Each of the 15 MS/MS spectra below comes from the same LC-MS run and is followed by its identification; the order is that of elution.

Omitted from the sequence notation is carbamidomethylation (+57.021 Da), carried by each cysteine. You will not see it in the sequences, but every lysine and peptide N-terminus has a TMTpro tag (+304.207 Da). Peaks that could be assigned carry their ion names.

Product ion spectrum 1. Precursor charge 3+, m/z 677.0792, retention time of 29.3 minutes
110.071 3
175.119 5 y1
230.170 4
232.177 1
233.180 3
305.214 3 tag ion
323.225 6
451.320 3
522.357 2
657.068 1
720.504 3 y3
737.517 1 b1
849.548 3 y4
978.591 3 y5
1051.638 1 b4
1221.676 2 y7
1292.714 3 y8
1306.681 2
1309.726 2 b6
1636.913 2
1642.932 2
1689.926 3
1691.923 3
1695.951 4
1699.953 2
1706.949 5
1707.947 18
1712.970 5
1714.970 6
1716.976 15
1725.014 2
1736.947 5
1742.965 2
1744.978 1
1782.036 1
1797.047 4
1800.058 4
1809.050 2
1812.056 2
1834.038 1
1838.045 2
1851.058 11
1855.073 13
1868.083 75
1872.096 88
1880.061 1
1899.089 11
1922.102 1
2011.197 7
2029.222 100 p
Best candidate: KANEEELKR [0.90]
Neutral mass: 2028.216 Da

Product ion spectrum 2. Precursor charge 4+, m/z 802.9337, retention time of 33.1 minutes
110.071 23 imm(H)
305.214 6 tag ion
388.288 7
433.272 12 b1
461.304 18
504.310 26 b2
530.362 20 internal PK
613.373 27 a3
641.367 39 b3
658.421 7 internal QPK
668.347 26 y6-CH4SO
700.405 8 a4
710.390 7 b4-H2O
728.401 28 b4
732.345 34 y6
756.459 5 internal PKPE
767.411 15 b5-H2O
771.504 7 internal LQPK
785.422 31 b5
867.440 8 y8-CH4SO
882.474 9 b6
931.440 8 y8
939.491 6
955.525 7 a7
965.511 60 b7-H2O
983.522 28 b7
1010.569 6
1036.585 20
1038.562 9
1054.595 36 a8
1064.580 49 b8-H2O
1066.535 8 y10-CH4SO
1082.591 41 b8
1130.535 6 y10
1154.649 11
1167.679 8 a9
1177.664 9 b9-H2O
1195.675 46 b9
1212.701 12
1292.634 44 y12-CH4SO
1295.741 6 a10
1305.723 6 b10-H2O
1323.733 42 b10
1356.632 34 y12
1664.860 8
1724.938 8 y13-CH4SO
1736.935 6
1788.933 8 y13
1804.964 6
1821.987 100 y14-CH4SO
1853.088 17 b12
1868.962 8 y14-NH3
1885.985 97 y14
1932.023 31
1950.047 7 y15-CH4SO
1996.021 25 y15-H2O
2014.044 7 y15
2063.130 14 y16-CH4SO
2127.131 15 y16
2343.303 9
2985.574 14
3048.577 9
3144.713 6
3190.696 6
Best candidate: QAHSGPTVLQPKPEAQAQPQM(ox)QGR [0.99]
Neutral mass: 3207.706 Da

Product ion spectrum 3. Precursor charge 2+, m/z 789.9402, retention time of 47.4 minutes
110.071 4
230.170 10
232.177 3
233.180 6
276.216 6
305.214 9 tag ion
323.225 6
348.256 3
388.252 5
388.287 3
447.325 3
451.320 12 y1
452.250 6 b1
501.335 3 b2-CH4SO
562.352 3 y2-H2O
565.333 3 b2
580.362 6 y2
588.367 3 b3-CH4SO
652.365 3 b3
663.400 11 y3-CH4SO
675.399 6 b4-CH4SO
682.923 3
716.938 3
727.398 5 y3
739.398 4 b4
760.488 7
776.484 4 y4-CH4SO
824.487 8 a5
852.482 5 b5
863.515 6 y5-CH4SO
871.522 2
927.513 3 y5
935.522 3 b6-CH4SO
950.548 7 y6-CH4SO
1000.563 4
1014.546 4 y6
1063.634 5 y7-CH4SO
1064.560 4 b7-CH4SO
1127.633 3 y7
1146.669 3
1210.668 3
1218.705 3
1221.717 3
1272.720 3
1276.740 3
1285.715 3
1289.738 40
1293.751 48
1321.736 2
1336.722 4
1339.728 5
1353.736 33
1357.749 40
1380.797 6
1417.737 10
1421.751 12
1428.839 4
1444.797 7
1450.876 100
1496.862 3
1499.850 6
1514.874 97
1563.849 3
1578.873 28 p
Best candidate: M(ox)LSSIM(ox)EK [0.90]
Neutral mass: 1577.866 Da

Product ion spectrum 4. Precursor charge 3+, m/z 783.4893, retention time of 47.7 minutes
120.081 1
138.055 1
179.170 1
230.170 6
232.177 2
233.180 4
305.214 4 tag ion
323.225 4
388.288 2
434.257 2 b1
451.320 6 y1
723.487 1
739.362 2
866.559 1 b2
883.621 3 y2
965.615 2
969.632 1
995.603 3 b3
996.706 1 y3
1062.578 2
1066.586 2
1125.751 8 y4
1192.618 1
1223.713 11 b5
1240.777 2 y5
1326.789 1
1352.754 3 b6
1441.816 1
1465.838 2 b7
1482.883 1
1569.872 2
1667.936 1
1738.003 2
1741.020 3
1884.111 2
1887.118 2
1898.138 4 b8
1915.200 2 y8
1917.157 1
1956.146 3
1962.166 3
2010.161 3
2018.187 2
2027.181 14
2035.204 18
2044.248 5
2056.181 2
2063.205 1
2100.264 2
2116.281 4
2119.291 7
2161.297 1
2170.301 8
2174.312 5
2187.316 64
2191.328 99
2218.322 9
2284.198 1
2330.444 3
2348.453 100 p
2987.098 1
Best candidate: EKELDELKK [0.90]
Neutral mass: 2347.446 Da

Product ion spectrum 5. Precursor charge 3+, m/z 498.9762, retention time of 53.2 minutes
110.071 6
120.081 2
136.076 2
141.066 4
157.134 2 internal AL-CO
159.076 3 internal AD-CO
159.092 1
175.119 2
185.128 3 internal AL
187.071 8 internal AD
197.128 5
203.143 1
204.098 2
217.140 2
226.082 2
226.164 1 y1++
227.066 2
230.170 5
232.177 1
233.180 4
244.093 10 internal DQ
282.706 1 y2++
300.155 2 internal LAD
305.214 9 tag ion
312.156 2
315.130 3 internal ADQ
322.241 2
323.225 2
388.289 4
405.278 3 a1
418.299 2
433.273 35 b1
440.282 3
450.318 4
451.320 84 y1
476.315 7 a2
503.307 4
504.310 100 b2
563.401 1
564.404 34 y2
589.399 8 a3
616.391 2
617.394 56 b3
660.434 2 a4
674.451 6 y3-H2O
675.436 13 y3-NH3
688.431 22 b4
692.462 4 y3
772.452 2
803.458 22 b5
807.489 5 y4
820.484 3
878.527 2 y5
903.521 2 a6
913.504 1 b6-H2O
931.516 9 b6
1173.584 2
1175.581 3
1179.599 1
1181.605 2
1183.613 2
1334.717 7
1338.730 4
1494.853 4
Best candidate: QALADQLK [0.99]
Neutral mass: 1493.907 Da

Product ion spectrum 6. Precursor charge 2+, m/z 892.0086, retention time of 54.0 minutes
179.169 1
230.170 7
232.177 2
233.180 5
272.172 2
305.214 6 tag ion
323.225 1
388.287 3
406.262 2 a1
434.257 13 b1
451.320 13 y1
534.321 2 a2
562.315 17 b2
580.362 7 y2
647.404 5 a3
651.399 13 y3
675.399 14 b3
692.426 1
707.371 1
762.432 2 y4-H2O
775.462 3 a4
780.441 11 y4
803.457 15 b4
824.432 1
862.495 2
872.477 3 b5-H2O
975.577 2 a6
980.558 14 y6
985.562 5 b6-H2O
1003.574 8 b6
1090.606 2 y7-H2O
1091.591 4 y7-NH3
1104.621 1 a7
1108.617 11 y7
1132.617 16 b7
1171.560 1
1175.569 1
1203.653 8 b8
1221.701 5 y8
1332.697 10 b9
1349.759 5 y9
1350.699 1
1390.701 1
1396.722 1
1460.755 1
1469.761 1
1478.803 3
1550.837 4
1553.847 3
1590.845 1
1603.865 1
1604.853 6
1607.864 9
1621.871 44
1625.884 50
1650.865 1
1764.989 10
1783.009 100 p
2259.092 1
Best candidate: EQIQSLEAEK [0.99]
Neutral mass: 1782.003 Da

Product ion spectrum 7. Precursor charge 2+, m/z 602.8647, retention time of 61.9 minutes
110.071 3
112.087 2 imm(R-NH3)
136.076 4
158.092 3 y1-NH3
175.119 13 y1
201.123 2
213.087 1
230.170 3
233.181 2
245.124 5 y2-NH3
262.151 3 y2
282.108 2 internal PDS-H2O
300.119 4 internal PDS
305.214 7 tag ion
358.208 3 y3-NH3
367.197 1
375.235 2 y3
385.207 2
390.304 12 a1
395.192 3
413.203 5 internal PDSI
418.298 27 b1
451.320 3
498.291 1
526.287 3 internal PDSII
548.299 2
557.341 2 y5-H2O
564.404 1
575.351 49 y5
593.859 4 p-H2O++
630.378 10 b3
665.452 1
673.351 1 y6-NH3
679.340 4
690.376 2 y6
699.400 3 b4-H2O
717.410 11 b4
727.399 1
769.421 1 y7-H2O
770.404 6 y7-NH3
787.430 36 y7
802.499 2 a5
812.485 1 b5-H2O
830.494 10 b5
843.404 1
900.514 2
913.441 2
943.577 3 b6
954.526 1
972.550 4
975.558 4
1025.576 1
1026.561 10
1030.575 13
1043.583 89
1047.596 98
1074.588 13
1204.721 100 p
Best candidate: IPDSIISR [0.99]
Neutral mass: 1203.715 Da

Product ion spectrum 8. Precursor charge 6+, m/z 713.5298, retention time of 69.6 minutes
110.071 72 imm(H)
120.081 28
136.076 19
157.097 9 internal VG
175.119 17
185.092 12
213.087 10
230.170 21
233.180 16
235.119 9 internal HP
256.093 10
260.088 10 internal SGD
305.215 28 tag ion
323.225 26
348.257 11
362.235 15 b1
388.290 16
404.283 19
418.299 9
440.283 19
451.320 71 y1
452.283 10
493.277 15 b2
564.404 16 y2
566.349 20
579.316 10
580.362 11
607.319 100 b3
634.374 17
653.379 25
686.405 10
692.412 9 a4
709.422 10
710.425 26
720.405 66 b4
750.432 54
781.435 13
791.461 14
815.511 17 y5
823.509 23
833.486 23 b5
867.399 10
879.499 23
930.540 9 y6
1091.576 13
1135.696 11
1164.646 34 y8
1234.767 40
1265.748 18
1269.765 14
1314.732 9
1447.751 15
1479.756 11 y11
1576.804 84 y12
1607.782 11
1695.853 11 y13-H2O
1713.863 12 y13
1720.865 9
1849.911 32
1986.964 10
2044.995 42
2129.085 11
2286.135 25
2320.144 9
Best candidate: GMNLLSGDENLGSEVGTQETLLHPGEEPHDGGHLK [0.90]
Neutral mass: 4275.135 Da

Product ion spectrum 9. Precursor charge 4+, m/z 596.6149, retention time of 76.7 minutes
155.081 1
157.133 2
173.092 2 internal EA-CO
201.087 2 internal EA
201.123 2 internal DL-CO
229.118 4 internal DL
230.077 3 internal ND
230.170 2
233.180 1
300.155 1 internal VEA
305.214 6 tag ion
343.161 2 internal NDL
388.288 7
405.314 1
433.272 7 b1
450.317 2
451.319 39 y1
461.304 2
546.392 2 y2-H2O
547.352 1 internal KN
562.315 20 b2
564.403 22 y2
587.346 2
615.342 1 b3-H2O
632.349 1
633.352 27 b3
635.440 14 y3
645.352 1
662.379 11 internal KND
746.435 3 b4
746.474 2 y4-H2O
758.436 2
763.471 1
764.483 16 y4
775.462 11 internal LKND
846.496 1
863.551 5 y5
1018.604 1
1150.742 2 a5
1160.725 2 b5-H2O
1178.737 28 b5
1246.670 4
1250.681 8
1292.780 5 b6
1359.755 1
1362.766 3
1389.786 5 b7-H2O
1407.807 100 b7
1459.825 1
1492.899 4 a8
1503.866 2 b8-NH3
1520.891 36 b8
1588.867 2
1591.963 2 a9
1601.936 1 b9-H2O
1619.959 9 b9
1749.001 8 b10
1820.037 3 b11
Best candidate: QEALKNDLVEALK [0.99]
Neutral mass: 2382.430 Da

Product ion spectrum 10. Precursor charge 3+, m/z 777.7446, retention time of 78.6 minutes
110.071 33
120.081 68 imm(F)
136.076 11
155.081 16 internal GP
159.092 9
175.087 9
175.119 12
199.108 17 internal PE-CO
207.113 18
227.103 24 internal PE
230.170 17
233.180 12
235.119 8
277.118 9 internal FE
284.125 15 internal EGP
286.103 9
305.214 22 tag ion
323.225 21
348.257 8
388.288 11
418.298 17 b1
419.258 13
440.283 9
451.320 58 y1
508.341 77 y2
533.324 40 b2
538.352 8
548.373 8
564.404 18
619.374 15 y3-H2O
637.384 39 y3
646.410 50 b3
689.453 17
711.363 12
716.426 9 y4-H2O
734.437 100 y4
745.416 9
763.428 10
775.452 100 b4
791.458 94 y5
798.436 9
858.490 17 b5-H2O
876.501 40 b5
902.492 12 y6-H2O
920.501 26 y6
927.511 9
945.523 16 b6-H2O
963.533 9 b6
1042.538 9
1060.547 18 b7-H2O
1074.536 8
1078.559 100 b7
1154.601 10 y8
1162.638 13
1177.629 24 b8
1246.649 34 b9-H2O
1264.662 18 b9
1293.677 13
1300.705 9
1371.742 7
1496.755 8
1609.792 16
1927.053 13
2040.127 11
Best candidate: LDIETSDVSFEGPEGK [0.99]
Neutral mass: 2330.212 Da

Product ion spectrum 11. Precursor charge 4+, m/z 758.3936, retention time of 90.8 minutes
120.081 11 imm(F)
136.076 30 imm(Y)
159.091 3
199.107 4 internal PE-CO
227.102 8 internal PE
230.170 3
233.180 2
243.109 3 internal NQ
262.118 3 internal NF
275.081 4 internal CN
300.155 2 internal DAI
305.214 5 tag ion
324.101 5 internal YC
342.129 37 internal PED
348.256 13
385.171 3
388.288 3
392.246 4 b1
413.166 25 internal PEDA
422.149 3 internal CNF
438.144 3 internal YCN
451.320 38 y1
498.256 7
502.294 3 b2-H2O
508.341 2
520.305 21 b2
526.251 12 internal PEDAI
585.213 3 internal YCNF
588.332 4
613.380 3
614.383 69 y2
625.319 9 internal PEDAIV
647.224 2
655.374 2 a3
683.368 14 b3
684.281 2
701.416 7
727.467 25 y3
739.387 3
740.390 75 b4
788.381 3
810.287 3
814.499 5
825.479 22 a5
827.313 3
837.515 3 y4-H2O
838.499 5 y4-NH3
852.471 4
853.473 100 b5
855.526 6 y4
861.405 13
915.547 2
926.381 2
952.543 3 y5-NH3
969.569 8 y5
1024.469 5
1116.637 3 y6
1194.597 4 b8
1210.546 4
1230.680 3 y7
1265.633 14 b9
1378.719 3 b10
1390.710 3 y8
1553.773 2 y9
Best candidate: SQYGLPEDAIVYCNFNQLYK [0.99]
Neutral mass: 3029.545 Da

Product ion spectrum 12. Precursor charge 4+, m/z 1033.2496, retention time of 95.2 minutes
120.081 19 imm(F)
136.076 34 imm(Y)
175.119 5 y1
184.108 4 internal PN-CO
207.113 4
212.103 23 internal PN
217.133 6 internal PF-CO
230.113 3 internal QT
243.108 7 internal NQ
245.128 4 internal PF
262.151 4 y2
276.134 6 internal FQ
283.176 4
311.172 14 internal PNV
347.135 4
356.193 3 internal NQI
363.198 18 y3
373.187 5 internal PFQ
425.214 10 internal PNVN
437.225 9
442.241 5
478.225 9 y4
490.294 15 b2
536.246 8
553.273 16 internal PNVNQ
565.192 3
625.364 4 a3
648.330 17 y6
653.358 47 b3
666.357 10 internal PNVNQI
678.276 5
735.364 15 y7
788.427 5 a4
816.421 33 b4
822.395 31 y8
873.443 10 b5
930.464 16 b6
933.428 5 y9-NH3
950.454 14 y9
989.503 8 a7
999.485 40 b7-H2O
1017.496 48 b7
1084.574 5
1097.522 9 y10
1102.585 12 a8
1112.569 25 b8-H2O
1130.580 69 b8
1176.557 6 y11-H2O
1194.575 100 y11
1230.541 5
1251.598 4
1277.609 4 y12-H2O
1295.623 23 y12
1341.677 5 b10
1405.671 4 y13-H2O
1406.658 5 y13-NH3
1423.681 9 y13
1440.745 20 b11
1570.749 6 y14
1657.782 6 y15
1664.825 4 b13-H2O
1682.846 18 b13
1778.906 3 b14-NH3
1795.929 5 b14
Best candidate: GQYYGGSLPNVNQIGSSSMDLSFQTPFQSSGLDTSR [0.99]
Neutral mass: 4128.969 Da

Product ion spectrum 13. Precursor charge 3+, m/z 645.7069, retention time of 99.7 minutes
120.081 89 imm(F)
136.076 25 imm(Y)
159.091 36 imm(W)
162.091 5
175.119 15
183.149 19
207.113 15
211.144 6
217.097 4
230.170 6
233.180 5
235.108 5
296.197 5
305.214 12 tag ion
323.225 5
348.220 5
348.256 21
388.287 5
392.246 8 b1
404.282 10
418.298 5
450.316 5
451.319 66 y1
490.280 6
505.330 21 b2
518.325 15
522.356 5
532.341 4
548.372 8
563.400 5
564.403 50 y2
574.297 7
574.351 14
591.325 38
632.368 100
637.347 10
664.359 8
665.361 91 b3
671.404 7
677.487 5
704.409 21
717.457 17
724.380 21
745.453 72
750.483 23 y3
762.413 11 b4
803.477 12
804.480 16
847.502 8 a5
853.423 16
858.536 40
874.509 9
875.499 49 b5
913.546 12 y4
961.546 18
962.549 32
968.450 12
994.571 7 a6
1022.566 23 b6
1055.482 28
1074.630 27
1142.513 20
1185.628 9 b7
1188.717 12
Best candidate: SICPLFYWLK [0.99]
Neutral mass: 1934.099 Da

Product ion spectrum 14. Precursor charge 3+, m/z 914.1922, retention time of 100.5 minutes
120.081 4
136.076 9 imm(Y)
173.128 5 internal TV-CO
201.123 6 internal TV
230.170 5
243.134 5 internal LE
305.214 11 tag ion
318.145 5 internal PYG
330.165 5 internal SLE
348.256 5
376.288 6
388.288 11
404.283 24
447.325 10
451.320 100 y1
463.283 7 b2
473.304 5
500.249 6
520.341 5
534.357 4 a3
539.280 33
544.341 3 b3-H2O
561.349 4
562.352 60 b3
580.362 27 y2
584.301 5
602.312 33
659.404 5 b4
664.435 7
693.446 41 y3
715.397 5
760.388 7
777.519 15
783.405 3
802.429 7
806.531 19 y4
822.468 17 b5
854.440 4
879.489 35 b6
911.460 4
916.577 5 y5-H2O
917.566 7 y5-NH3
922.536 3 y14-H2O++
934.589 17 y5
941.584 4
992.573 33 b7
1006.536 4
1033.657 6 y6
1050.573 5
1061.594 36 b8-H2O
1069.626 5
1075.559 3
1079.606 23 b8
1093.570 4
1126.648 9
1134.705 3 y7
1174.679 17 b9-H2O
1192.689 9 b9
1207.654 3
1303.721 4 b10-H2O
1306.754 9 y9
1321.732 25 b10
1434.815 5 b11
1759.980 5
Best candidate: GTVPYGLSLEIGDTVQILEK [0.99]
Neutral mass: 2739.555 Da

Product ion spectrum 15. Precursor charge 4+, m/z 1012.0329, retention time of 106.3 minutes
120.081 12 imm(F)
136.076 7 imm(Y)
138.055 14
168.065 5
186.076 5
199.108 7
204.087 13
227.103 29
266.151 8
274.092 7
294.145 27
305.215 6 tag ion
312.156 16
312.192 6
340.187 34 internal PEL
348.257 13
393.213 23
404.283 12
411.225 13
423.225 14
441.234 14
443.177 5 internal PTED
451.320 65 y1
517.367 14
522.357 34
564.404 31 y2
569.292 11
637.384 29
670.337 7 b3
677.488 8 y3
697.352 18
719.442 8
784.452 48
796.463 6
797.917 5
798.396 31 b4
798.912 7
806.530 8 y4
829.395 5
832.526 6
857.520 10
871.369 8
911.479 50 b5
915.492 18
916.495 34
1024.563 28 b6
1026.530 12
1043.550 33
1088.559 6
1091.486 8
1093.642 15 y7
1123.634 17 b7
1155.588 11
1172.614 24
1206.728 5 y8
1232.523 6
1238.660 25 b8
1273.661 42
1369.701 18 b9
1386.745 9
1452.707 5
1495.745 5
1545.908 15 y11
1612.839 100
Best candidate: YSDQLIVDMPTEDAELDLFPELIGTEEIIK [0.90]
Neutral mass: 4044.102 Da

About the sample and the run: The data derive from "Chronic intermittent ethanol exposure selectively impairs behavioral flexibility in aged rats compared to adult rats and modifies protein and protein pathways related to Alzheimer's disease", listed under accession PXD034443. Sample origin: Rattus norvegicus. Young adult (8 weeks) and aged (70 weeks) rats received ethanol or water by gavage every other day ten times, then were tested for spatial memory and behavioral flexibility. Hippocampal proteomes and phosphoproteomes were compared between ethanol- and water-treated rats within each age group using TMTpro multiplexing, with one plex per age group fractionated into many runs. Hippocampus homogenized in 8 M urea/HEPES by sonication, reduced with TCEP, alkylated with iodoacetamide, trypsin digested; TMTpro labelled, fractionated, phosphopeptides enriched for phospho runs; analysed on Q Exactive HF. Sample conditions: material: hippocampus; time: aged (70 weeks old at start); tmt mix: ethanol gavage and water gavage rats; fraction: 17. The proteins had been digested by trypsin. Note that the instrument was Q Exactive HF.